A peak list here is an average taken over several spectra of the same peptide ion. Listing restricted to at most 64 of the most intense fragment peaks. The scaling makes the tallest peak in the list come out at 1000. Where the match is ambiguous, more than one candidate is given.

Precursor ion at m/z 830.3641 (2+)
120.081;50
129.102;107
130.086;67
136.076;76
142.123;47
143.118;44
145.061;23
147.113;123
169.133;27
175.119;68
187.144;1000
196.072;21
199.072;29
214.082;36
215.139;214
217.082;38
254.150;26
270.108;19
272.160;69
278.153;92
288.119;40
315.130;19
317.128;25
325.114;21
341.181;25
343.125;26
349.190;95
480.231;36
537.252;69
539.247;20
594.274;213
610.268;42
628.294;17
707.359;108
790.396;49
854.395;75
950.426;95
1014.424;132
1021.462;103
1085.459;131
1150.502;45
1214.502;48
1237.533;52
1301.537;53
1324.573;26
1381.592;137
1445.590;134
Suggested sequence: TIGSSEAC[Carbamidomethyl]M[Oxidation]LGGMAMK (almost certain, 99%)
Calculated mass: 1658.7136 Da
Bond coverage: 14 of 15
Residues the ladder does not order: T1-I2
Annotation:
147.113	y1
278.153	y2
349.190	y3
480.231	y4
537.252	y5
594.274	y6
707.359	y7
854.395	y8
1014.424	y9
1085.459	y10
1214.502	y11
1301.537	y12
1445.590	y14
215.139	b2
272.160	b3
129.102	y1-H2O
130.086	y1-NH3
790.396	y8-CH4SO
950.426	y9-CH4SO
1021.462	y10-CH4SO
1150.502	y11-CH4SO
1237.533	y12-CH4SO
1324.573	y13-CH4SO
1381.592	y14-CH4SO
254.150	b3-H2O
341.181	b4-H2O
628.294	b7-H2O
187.144	a2
145.061	internal-GS
199.072	internal-SE-H2O
217.082	internal-SE
270.108	internal-SEA-H2O
288.119	internal-SEA
317.128	internal-GGMA

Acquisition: Organism: Escherichia coli. How were the ions fragmented? By HCD.